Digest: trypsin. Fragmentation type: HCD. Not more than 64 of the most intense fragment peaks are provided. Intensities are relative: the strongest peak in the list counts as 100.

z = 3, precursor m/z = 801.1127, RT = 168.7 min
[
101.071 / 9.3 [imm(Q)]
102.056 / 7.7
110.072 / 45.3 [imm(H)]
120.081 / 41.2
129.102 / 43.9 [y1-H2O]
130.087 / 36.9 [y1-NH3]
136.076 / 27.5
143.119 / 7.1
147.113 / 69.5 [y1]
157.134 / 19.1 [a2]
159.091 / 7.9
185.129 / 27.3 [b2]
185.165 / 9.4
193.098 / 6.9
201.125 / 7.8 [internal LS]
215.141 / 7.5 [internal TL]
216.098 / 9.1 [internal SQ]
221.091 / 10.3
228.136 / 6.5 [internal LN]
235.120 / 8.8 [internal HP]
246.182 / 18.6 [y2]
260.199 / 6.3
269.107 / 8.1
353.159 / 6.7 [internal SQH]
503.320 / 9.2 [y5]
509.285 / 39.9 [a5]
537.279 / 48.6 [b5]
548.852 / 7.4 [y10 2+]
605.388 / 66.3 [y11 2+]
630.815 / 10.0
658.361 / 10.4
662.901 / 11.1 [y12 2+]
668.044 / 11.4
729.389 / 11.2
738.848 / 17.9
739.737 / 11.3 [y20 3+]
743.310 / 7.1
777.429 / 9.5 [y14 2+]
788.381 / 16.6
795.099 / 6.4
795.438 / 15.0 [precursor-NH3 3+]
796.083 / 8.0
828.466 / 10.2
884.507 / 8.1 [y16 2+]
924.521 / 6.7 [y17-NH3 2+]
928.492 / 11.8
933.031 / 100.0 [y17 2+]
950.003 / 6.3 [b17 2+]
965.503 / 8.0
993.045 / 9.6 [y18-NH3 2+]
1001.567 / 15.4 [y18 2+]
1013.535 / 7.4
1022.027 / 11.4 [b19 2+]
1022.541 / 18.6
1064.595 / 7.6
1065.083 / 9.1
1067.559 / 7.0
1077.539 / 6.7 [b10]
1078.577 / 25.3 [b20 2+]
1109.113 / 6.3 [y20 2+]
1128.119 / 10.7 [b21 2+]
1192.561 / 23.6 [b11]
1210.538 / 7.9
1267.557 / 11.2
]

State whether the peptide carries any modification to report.
Nope.

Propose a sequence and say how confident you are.
#1 ALSQHPTLNDDLPNRIISGLVK	99%